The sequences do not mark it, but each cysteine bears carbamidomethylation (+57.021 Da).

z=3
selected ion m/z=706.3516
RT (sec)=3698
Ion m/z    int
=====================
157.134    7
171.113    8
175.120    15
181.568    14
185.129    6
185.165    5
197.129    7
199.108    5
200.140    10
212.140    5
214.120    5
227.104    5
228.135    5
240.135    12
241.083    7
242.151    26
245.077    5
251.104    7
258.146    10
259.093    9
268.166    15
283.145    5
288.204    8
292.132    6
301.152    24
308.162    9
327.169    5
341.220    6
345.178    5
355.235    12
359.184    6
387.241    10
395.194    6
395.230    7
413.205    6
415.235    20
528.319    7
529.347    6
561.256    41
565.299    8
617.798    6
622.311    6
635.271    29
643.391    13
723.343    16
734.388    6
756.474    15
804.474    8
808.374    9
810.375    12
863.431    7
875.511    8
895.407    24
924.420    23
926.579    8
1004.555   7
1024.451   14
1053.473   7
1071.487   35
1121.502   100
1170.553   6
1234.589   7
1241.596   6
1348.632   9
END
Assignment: [-17.0265]-QTISK[+42.0106]SVNLPESGEYHFR [99%]
Modifications: cyclisation to pyroglutamate on the N-terminus and acetylation on K5
Formula: C94H141N25O31
Error: +4.9 ppm
Intensity explained: 38%
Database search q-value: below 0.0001
From protein: Glutamate synthase [NADH] (GLT1, Q12680)
Observed mass: 2116.033 Da
Residues the ladder does not order: Q1-S4, K5-V7, G13-E14, Y15-F17
Peaks accounted for: 175.120 -> y1 | 301.152 -> int SVN | 308.162 -> b3-H2O | 327.169 -> int SK[+42.0106]S-H2O | 345.178 -> int SK[+42.0106]S | 395.194 -> b4-H2O | 413.205 -> b4 | 561.256 -> y9^2+ | 565.299 -> b5-H2O | 617.798 -> y10^2+ | 622.311 -> y4 | 808.374 -> y6 | 895.407 -> y7 | 1024.451 -> y8 | 1121.502 -> y9 | 1234.589 -> y10 | 1348.632 -> y11

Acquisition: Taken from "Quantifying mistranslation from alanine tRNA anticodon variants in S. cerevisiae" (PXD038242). The sample analysed here came from Saccharomyces cerevisiae. Recorded for this sample: material: cells; medium: medium lacking leucine and uracil. Protease used: trypsin. The spectra come from Orbitrap Eclipse, and fragmentation was by HCD.